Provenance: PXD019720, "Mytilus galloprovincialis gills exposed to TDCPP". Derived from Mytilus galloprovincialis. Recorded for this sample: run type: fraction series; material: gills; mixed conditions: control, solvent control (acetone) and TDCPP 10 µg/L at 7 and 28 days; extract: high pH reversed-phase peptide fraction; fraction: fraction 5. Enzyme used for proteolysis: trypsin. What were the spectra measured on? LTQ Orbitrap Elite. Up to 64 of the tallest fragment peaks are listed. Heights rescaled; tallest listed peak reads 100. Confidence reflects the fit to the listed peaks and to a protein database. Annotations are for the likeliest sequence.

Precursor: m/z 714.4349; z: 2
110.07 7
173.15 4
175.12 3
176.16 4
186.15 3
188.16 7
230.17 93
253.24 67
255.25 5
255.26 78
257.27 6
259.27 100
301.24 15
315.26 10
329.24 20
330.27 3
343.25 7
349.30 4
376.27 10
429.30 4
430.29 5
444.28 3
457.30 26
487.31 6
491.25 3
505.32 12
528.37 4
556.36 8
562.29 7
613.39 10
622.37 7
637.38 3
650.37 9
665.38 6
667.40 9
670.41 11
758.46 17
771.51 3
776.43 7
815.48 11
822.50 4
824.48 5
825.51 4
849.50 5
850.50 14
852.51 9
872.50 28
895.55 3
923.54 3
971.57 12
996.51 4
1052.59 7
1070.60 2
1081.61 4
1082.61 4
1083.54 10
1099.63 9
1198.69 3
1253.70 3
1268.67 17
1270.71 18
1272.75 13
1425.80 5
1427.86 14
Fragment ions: intact tag at 230.17, a1 at 301.24, b1 at 329.24, y1 at 376.27, a2 at 429.30, b2 at 457.30, y2-H2O at 487.31, y2 at 505.32, a3 at 528.37, b3 at 556.36, b4 at 613.39, b5 at 670.41, y5 at 758.46, y6 at 815.48, b7 at 824.48, y7 at 872.50, a8 at 895.55, b8 at 923.54, y8 at 971.57, b9 at 1052.59, y9-NH3 at 1082.61, y9 at 1099.63, precursor at 1427.86
Putative peptide: [TMT6plex]-VQVGGPGVEK[TMT6plex], 99%
Modifications: a TMT 6/10/11-plex tag on the N-terminus and a TMT 6/10/11-plex tag on K10
Molecular formula: C58[13C]8H112N14[15N]2O18
Error: +0.2 ppm
Share of listed intensity explained: 41%
Cleavages seen: 8 of 9
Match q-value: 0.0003
From protein: Filamin (MGAL_10B076693, A0A8B6H907)
Residues: 455-464
Species: Mytilus galloprovincialis
Measured neutral mass: 1426.855 Da